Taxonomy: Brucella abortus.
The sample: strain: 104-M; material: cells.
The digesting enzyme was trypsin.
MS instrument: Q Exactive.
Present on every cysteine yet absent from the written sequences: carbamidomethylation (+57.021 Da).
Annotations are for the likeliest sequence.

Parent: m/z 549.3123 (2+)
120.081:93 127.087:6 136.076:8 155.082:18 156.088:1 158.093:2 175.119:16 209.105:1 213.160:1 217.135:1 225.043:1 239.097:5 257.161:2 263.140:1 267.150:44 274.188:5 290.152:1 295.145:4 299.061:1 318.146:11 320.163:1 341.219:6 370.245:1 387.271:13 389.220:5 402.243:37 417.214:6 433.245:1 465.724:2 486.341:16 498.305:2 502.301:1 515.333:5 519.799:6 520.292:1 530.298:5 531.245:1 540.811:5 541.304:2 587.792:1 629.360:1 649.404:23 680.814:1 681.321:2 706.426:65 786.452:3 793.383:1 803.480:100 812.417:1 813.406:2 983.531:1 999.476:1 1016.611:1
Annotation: 175.119 is y(1); 274.188 is y(2); 387.271 is y(3); 486.341 is y(4); 649.404 is y(5); 706.426 is y(6); 803.480 is y(7); 402.243 is y(7)^2; 295.145 is b(2); 158.093 is y(1)-NH3; 257.161 is y(2)-NH3; 370.245 is y(3)-NH3; 786.452 is y(7)-NH3; 267.150 is a(2); 127.087 is internal-PG-CO; 155.082 is internal-PG; 213.160 is internal-VL; 263.140 is internal-YV; 318.146 is internal-PGY; 320.163 is internal-GYV; 417.214 is internal-PGYV; 433.245 is internal-GYVL; 530.298 is internal-PGYVL; 120.081 is F immonium; 136.076 is Y immonium
Likeliest peptide: FFPGYVLVR (confidence 0.99)
Precursor error: +2.8 ppm
Share of listed intensity explained: 89%
From protein: Transcription termination/antitermination protein NusG (nusG, Q57CP3)
Residues: 60-68
Species: Brucella abortus
Residues the ladder does not order: none